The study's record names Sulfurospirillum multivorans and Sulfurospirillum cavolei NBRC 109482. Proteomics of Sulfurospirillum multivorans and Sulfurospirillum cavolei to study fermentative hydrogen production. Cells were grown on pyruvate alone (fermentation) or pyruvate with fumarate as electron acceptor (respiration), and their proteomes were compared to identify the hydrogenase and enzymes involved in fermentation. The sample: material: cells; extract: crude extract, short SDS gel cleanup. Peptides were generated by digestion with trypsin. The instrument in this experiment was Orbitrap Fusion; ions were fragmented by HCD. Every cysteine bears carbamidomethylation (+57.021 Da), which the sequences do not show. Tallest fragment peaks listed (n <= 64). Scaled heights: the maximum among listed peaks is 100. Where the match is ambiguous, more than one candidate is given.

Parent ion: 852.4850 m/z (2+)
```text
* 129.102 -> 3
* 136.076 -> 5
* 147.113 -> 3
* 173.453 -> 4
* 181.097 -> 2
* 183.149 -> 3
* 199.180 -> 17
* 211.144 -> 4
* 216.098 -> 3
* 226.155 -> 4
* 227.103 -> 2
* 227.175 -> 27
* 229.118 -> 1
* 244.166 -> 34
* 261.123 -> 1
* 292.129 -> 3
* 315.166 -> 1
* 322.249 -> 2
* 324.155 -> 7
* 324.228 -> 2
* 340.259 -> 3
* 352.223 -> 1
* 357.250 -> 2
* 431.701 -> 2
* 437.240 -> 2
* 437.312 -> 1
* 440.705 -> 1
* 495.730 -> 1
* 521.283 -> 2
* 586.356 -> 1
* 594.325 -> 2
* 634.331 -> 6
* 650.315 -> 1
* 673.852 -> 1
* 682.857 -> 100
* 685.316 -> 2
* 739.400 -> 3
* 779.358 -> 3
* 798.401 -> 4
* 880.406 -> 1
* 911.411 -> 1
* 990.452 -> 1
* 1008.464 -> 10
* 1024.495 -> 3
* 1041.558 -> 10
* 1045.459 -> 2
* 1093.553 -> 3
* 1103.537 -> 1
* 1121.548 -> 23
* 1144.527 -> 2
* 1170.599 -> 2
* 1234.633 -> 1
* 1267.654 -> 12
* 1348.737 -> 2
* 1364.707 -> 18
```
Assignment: LILPPEPTQETQIPK
Estimated confidence: 0.99
Could also be: none in contention
Modified residues: none
Molecular formula: C78H130N18O24
Error: +2.9 ppm
Cleavages seen: 9 of 14
Protein: Membrane protein (SMUL_0751, A0AA86AJT2)
Species: Sulfurospirillum multivorans
Observed mass: 1702.955 Da
Matched peaks:
- 147.11: y1
- 244.17: y2
- 357.25: y3
- 586.36: y5
- 1041.56: y9
- 521.28: y9^2
- 1170.60: y10
- 1267.65: y11
- 634.33: y11^2
- 1364.71: y12
- 682.86: y12^2
- 739.40: y13^2
- 227.18: b2
- 340.26: b3
- 437.31: b4
- 129.10: y1-H2O
- 226.16: y2-H2O
- 673.85: y12-H2O^2
- 322.25: b3-H2O
- 199.18: a2
- 183.15: int. LP-CO
- 211.14: int. LP
- 227.10: int. PE
- 324.16: int. PPE
- 324.23: int. ILP
- 437.24: int. LPPE
- 650.32: int. PPEPTQ
- 685.32: int. PTQETQ